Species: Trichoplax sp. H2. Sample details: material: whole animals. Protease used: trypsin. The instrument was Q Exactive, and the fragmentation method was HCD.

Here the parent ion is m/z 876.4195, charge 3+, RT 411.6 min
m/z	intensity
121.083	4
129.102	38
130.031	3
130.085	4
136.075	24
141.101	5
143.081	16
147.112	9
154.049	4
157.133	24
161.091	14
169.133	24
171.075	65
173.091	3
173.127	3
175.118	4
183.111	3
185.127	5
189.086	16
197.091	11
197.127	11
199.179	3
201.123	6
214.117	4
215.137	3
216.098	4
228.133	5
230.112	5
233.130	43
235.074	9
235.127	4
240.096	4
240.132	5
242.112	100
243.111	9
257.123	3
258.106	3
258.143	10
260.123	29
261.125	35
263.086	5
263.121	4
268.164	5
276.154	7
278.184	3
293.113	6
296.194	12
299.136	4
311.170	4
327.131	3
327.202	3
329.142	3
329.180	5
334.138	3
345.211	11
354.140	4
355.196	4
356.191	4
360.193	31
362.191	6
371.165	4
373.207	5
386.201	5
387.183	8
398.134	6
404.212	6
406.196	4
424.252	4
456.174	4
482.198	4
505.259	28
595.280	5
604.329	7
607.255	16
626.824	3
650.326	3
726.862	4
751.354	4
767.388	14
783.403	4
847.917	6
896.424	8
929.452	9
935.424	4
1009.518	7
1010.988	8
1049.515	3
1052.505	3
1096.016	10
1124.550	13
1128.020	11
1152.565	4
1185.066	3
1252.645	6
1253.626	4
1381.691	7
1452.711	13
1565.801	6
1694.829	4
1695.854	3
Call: STAISM(ox)YYELAEKDLEYVTQEK
Reliability: 0.99
Could also be: nothing close
Modifications: oxidation on M6
Precursor error: +0.2 ppm
Bonds covered: 19 of 21
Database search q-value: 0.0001
Protein: Tr-type G domain-containing protein (TRIADDRAFT_37398, B3RSP1)
Precursor neutral mass: 2626.237 Da
Order not shown by the fragments: S1-T2, S5-M6
Matched peaks: 147.112 (y1) | 276.154 (y2) | 404.212 (y3) | 505.259 (y4) | 604.329 (y5) | 767.388 (y6) | 896.424 (y7) | 1009.518 (y8) | 1124.550 (y9) | 1252.645 (y10) | 626.824 (y10++) | 1381.691 (y11) | 1452.711 (y12) | 726.862 (y12++) | 1565.801 (y13) | 783.403 (y13++) | 1694.829 (y14) | 847.917 (y14++) | 929.452 (y15++) | 1010.988 (y16++) | 1128.020 (y18++) | 189.086 (b2) | 260.123 (b3) | 373.207 (b4) | 129.102 (y1-H2O) | 130.085 (y1-NH3) | 258.143 (y2-H2O) | 386.201 (y3-H2O) | 387.183 (y3-NH3) | 1096.016 (y18-CH4SO++) | 171.075 (b2-H2O) | 242.112 (b3-H2O) | 355.196 (b4-H2O) | 161.091 (a2) | 345.211 (a4) | 157.133 (internal-AI-CO) | 173.091 (internal-TA) | 173.127 (internal-IS-CO) | 183.111 (internal-IS-H2O) | 185.127 (internal-AI) | 201.123 (internal-IS) | 230.112 (internal-TQ) | 235.074 (internal-SM(ox)) | 240.096 (internal-QE-H2O) | 258.106 (internal-QE) | 293.113 (internal-YE) | 299.136 (internal-YY-CO) | 311.170 (internal-AEK-H2O) | 327.131 (internal-YY) | 329.180 (internal-AEK) | 398.134 (internal-SM(ox)Y) | 406.196 (internal-YEL) | 456.174 (internal-YYE) | 136.075 (imm Y)